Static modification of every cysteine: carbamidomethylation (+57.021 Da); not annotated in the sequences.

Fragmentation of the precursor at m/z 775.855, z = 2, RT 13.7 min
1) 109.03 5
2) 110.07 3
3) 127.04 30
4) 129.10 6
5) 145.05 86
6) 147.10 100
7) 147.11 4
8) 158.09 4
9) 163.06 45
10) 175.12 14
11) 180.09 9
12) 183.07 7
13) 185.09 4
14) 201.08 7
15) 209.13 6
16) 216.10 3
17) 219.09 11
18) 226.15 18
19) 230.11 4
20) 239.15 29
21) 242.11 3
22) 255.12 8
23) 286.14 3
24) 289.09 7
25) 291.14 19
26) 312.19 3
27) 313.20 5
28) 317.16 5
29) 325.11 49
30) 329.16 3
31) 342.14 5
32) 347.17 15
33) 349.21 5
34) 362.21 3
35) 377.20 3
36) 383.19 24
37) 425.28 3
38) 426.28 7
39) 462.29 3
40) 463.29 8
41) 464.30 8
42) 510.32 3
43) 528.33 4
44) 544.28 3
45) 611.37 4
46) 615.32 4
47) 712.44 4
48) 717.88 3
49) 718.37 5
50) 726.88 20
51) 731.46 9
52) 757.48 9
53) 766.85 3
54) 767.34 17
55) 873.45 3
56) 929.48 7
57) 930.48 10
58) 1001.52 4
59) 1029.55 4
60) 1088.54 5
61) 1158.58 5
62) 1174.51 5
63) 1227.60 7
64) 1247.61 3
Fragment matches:
175.12: y1 +R
377.20: y3 +MA
1174.51: b10
158.09: y1-NH3
766.85: prec-H2O++
767.34: prec-NH3++
Top hit: RAELASCEQEMAR (60%)
Observed mass: 1549.695 Da

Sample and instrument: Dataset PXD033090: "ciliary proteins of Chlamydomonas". The sample was taken from Chlamydomonas reinhardtii. enzyme=trypsin. The spectra come from Q Exactive HF, and fragmentation was by HCD.